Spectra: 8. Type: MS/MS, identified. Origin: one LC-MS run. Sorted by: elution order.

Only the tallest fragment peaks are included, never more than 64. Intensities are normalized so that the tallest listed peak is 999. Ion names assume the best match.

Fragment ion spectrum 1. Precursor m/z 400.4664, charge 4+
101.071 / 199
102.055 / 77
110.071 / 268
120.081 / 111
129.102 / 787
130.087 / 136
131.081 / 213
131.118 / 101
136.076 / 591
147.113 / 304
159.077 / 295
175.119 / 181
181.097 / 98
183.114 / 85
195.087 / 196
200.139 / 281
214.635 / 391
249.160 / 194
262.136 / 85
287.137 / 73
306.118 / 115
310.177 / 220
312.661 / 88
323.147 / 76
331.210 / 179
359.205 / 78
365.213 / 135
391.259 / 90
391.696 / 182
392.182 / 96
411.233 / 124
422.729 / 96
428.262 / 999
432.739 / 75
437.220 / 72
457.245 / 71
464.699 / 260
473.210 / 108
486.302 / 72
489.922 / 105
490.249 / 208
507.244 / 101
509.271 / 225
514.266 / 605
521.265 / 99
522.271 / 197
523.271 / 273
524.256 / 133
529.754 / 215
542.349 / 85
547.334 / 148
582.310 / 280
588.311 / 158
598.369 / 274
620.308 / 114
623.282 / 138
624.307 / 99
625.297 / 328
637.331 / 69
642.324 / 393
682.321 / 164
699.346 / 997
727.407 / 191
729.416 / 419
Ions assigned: 175.119: y1; 331.210: y3; 428.262: y4; 214.635: y4^2; 598.369: y6; 727.407: y7; 432.739: y8^2; 582.310: y11^2; 529.754: b10^2; 411.233: y4-NH3; 642.324: y12-NH3^2; 323.147: int(QGH); 623.282: int(PTTHEG); 101.071: Q immonium; 102.055: E immonium; 110.071: H immonium
Candidate: LQGHPTTHEGLPGVR
Estimated probability: 0.99
Mods: none | Intensity explained: 29% | Bond coverage: 8 of 14 | Source protein: Transketolase (Celly_0398, F0RIA7) | Order not shown by the fragments: L1-H4, P5-T7, G13-V14
Likely also present: TGQGFYK, 2+, precursor 400.70. Ions: 147.113: y1; 159.077: b2; 287.137: b3; 310.177: y2; 457.245: y3; 514.266: y4; 699.346: y6

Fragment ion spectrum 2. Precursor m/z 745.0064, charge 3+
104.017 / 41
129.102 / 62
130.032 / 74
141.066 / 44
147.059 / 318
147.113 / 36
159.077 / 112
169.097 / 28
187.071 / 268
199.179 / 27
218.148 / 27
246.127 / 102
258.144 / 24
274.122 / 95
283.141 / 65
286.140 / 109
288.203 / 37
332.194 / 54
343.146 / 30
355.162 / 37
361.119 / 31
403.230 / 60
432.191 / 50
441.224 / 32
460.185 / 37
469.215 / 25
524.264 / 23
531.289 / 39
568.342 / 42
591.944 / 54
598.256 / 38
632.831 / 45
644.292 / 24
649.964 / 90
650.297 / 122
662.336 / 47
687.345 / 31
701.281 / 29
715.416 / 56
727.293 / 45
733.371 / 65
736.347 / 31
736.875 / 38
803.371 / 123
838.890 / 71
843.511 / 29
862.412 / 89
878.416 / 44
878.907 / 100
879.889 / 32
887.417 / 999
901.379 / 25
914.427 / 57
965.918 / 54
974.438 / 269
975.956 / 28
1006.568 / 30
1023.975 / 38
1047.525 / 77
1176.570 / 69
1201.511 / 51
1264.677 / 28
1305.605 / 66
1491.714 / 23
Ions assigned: 147.113: y1; 218.148: y2; 332.194: y3; 403.230: y4; 531.289: y5; 662.336: y6; 733.371: y7; 862.412: y8; 1047.525: y10; 524.264: y10^2; 1176.570: y11; 1305.605: y12; 803.371: y14^2; 838.890: y15^2; 887.417: y16^2; 974.438: y17^2; 649.964: y17^3; 1023.975: y18^2; 187.071: b2; 286.140: b3; 460.185: b4; 129.102: y1-H2O; 878.416: y16-H2O^2; 878.907: y16-NH3^2; 965.918: y17-NH3^2; 159.077: a2; 258.144: a3; 432.191: a4; 169.097: int(PA); 246.127: int(VC[+71.0371]-CO); 274.122: int(VC[+71.0371]); 283.141: int(PAN); 343.146: int(C[+71.0371]PA); 650.297: y17^3 isotope
Candidate: GEVC[+71.0371]PANWEEGKEAMQANAK
Estimated probability: 0.90
Source protein: Thioredoxin peroxidase (Celly_3027, F0RCW2)

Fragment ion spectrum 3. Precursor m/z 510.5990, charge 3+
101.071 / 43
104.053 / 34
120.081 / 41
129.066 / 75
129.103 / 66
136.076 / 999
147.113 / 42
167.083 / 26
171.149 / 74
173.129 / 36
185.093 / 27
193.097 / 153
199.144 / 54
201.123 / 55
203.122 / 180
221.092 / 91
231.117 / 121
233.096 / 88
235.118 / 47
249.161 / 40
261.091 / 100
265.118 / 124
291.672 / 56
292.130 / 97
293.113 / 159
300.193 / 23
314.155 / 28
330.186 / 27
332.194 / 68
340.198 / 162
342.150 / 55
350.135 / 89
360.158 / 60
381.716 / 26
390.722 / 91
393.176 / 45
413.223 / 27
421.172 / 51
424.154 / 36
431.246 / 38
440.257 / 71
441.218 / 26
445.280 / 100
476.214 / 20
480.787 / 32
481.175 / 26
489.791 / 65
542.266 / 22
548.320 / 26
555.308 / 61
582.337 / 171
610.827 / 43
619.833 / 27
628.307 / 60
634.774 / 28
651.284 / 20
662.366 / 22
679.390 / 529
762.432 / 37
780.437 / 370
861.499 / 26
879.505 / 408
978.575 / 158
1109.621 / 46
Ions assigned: 147.113: y1; 332.194: y3; 445.280: y4; 582.337: y5; 291.672: y5^2; 679.390: y6; 340.198: y6^2; 780.437: y7; 390.722: y7^2; 879.505: y8; 440.257: y8^2; 978.575: y9; 489.791: y9^2; 1109.621: y10; 555.308: y10^2; 619.833: y11^2; 129.066: b2; 292.130: b3; 421.172: b4; 651.284: b6; 628.307: b12^2; 129.103: y1-H2O; 662.366: y6-NH3; 762.432: y7-H2O; 381.716: y7-H2O^2; 861.499: y8-H2O; 480.787: y9-H2O^2; 610.827: y11-H2O^2; 101.071: a2; 393.176: a4; 171.149: int(VV-CO); 173.129: int(VT-CO); 193.097: int(GY-CO); 199.144: int(VV); 201.123: int(VT); 203.122: int(MV-CO); 221.092: int(GY); 231.117: int(MV); 233.096: int(EM-CO); 235.118: int(PH); 261.091: int(EM); 265.118: int(YE-CO); 293.113: int(YE); 300.193: int(VVT); 330.186: int(MVV); 342.150: int(EMV-H2O); 350.135: int(GYE); 360.158: int(EMV); 424.154: int(YEM); 481.175: int(GYEM); 104.053: M immonium; 136.076: Y immonium
Candidate: AGYEMVVTPHIGQK
Estimated probability: 0.99
Mods: none | Intensity explained: 94% | Bond coverage: 12 of 13 | Source protein: Threonine--tRNA ligase (thrS, F0RHF8) | Order not shown by the fragments: A1-G2

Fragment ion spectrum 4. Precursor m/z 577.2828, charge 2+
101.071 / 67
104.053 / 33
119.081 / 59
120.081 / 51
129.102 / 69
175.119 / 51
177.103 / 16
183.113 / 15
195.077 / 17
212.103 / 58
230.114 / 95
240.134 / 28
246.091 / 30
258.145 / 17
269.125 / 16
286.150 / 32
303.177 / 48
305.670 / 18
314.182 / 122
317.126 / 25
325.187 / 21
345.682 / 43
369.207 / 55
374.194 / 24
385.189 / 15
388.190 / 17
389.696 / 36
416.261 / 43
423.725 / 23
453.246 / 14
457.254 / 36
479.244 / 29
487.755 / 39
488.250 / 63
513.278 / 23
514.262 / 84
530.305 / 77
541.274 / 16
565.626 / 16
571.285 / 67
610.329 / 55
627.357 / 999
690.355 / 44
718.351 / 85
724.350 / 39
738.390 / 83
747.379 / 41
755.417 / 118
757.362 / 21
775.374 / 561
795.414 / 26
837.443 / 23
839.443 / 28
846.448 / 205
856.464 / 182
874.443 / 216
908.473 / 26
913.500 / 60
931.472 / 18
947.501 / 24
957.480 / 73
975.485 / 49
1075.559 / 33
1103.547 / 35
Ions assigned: 724.350: y6; 837.443: y7; 908.473: y8; 246.091: b2; 317.126: b3; 129.102: y1-H2O; 104.053: M immonium
Candidate: MNALAEDYVK
Estimated probability: 0.90
Mods: none | Intensity explained: 5% | Bond coverage: 3 of 9 | Source protein: DUF885 domain-containing protein (Celly_0996, F0RE63) | Order not shown by the fragments: M1-N2, A5-K10
Likely also present: ERIDGFGVTQPNIQR, 3+, precursor 577.31. Ions: 175.119: y1; 286.150: b2; 303.177: y2; 416.261: y3; 514.262: b4; 530.305: y4; 571.285: b5; 627.357: y5; 718.351: b6; 755.417: y6; 775.374: b7; 856.464: y7; 874.443: b8; 975.485: b9; 1103.547: b10

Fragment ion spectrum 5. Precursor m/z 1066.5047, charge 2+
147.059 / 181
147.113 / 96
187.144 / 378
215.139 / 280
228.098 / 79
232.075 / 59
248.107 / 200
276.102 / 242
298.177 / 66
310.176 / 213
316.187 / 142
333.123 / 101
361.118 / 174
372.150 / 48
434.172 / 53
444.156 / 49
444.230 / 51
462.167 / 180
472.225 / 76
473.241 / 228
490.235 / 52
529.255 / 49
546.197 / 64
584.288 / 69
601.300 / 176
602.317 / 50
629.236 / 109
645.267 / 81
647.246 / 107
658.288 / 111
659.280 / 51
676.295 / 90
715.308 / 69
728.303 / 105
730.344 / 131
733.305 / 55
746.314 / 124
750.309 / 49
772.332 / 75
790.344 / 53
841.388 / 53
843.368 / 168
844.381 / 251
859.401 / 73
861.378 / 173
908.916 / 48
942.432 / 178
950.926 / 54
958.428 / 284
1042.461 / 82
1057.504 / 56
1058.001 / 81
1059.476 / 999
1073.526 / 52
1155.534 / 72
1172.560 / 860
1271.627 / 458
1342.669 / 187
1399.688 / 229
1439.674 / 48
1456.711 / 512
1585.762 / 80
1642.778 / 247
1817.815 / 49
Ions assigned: 147.113: y1; 310.176: y2; 473.241: y3; 601.300: y4; 730.344: y5; 844.381: y6; 958.428: y7; 1059.476: y8; 1172.560: y9; 1271.627: y10; 1342.669: y11; 1399.688: y12; 1456.711: y13; 1585.762: y14; 1642.778: y15; 908.916: y16^2; 215.139: b2; 316.187: b3; 490.235: b4; 676.295: b6; 790.344: b8; 861.378: b9; 1073.526: b11; 1042.461: y8-NH3; 1155.534: y9-NH3; 1439.674: y13-NH3; 950.926: y17-NH3^2; 298.177: b3-H2O; 472.225: b4-H2O; 658.288: b6-H2O; 715.308: b7-H2O; 772.332: b8-H2O; 843.368: b9-H2O; 942.432: b10-H2O; 187.144: a2; 1057.504: precursor-H2O^2; 1058.001: precursor-NH3^2; 232.075: int(C[+71.0371]G); 248.107: int(TC[+71.0371]-CO); 276.102: int(TC[+71.0371]); 333.123: int(TC[+71.0371]G); 361.118: int(C[+71.0371]GE); 372.150: int(NEQ); 462.167: int(TC[+71.0371]GE)
Candidate: TITC[+71.0371]GEGGAVITNNEQYYK
Estimated probability: 0.90
Source protein: Glutamine--scyllo-inositol transaminase (Celly_3038, F0RDB3)

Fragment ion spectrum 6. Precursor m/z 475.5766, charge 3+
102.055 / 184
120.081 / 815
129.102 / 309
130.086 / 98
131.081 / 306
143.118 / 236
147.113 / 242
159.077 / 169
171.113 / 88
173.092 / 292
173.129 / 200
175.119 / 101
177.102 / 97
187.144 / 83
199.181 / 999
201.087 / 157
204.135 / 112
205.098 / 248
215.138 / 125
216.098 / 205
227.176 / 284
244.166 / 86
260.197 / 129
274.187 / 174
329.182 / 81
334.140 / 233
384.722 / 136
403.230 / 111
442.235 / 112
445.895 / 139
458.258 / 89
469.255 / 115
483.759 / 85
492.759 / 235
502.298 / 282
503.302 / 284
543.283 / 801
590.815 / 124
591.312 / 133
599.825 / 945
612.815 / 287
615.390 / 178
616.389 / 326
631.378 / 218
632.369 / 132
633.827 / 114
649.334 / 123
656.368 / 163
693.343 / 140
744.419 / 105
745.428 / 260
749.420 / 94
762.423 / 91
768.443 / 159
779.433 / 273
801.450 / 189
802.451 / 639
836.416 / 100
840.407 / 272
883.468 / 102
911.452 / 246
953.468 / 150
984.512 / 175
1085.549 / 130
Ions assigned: 147.113: y1; 204.135: y2; 649.334: y6; 762.423: y7; 633.827: y12^2; 159.077: b2; 216.098: b3; 129.102: y1-H2O; 130.086: y1-NH3; 131.081: a2; 120.081: F immonium
Candidate: SAGTFAQLMAKDGK
Estimated probability: 0.90
Mods: none | Intensity explained: 18% | Bond coverage: 6 of 13 | Source protein: Large ribosomal subunit protein uL2 (rplB, F0REZ5) | Order not shown by the fragments: S1-A2, T4-Q7, M9-D12
Likely also present: LIITTDHGTINVK, 3+, precursor 475.61. Ions: 227.176: b2; 631.378: y6; 768.443: y7; 883.468: y8; 984.512: y9

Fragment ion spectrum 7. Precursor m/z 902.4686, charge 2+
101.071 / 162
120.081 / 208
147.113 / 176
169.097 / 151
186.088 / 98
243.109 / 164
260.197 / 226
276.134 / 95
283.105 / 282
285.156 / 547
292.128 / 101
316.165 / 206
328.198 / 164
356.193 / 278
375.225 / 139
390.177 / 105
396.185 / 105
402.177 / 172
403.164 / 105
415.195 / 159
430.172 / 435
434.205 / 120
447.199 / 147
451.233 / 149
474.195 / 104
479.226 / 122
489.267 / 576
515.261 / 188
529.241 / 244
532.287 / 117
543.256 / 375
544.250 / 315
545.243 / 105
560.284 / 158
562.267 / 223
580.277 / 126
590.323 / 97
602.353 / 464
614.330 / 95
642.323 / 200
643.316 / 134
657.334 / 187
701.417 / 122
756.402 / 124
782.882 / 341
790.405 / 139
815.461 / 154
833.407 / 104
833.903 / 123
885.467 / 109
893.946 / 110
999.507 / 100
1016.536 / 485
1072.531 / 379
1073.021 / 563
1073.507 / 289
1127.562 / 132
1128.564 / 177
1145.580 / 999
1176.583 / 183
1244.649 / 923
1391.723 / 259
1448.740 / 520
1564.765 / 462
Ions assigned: 147.113: y1; 260.197: y2; 375.225: y3; 489.267: y4; 602.353: y5; 701.417: y6; 815.461: y7; 1016.536: y9; 1145.580: y10; 1244.649: y11; 1391.723: y12; 1448.740: y13; 285.156: b3; 356.193: b4; 560.284: b6; 885.467: y8-NH3; 999.507: y9-NH3; 1127.562: y10-H2O; 1128.564: y10-NH3; 396.185: b5-NH3; 543.256: b6-NH3; 642.323: b7-NH3; 328.198: a4; 532.287: a6; 893.946: precursor-NH3^2; 186.088: int(NA); 243.109: int(GNA); 276.134: int(AGF); 390.177: int(NAGF); 120.081: F immonium
Candidate: IGNAGFVENSNVINDLK
Estimated probability: 0.99
Mods: none | Intensity explained: 55% | Bond coverage: 13 of 16 | Source protein: TonB-dependent receptor plug (Celly_2429, F0RHI0) | Order not shown by the fragments: I1-N3, N9-S10
Likely also present: AAQSGFPAFYTPAGYGTEVAEGKETR, 3+, precursor 902.44. Ions: 415.195: b5; 590.323: y5; 790.405: y7; 1176.583: y11; 1564.765: y15

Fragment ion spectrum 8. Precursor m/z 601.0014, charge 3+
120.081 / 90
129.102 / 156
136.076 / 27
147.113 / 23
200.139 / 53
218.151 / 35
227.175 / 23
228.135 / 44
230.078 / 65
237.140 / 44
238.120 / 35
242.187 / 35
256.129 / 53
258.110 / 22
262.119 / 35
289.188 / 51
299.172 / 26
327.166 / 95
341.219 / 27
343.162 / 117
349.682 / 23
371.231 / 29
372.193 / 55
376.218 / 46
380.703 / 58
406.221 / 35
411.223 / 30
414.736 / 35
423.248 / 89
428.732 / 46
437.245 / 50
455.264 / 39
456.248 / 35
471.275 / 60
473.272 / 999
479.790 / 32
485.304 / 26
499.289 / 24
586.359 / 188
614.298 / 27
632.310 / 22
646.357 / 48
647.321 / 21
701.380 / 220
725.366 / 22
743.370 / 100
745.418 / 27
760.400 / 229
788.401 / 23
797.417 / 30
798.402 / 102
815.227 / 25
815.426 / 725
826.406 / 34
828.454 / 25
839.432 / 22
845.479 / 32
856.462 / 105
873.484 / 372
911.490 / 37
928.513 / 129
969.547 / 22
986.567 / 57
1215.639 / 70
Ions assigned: 147.113: y1; 218.151: y2; 289.188: y3; 376.218: y4; 473.272: y5; 237.140: y5^2; 586.359: y6; 701.380: y7; 815.426: y8; 928.513: y9; 242.187: b2; 371.231: b3; 499.289: b4; 646.357: b5; 760.400: b6; 380.703: b6^2; 873.484: b7; 437.245: b7^2; 986.567: b8; 1215.639: b10; 129.102: y1-H2O; 200.139: y2-H2O; 455.264: y5-H2O; 456.248: y5-NH3; 228.135: y5-H2O^2; 797.417: y8-H2O; 798.402: y8-NH3; 911.490: y9-NH3; 743.370: b6-NH3; 372.193: b6-NH3^2; 856.462: b7-NH3; 428.732: b7-NH3^2; 969.547: b8-NH3; 227.175: int(LL); 230.078: int(ND); 238.120: int(PSA-H2O); 256.129: int(PSA); 258.110: int(EQ); 262.119: int(FN); 327.166: int(PSAA); 341.219: int(NLL); 343.162: int(LND); 120.081: F immonium
Candidate: LKEQFNLLNDIPSAAK
Estimated probability: 0.99
Mods: none | Intensity explained: 88% | Bond coverage: 14 of 15 | Source protein: Adenylosuccinate lyase (Celly_0145, F0RG20) | Order not shown by the fragments: L1-K2

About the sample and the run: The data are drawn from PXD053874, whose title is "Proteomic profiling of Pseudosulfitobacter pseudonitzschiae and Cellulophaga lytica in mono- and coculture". Species in the dataset: Cellulophaga lytica and Pseudosulfitobacter pseudonitzschiae. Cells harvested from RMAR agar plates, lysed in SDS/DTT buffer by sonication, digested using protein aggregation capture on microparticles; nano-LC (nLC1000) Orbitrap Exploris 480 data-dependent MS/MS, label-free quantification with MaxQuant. Enzyme used for proteolysis: trypsin. Fragmentation: HCD; instrument: Orbitrap Exploris 480.